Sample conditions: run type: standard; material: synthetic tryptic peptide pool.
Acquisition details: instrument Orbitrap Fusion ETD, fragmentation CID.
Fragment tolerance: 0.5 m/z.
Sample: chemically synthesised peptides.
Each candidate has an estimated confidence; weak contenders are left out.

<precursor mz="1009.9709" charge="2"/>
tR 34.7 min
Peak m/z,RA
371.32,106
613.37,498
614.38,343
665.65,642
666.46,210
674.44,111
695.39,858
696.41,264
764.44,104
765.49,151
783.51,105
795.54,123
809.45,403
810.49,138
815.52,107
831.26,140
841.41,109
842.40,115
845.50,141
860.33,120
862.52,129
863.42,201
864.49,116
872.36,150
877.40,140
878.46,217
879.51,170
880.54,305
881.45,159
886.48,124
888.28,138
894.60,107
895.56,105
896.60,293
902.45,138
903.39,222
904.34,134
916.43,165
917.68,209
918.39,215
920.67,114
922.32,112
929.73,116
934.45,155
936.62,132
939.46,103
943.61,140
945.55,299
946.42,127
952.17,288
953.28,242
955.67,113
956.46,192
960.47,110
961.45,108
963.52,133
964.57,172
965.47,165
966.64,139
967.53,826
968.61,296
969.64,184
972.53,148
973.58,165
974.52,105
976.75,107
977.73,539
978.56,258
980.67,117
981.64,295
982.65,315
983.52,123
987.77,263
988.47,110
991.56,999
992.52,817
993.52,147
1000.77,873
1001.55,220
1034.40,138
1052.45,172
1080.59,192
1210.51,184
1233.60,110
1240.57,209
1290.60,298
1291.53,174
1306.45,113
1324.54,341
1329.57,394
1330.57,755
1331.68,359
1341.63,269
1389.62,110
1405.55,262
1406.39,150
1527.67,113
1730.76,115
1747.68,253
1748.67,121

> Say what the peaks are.
371.32 is y3 +VPR, 695.39 is y6 +PLN, 809.45 is y7 +N, 880.54 is y8 +A, 967.53 is y9 +S, 1080.59 is y10 +I, 1240.57 is y11 +C(+57.02), 1341.63 is y12 +T, 1527.67 is y14 +GE, 764.44 is y14(2+), 939.46 is b8, 1052.45 is b9 +I, 1210.51 is b11 +SA, 1324.54 is b12 +N, 1747.68 is b16, 862.52 is y8-H2O, 863.42 is y8-NH3, 922.32 is b8-NH3, 1034.40 is b9-H2O, 1306.45 is b12-H2O, 1730.76 is b16-NH3, 1000.77 is parent-H2O(2+), 696.41 is y6 isotope, 810.49 is y7 isotope, 864.49 is y8-NH3 isotope, 881.45 is y8 isotope, 968.61 is y9 isotope, 1748.67 is b16 isotope

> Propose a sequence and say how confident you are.
NM(+15.99)ETGETC(+57.02)ISANPLNVPR
Posterior probability: 0.99
Close rivals: n/a

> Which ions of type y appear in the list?
y3, y6, y7, y8, y9, y10, y11, y12 and y14.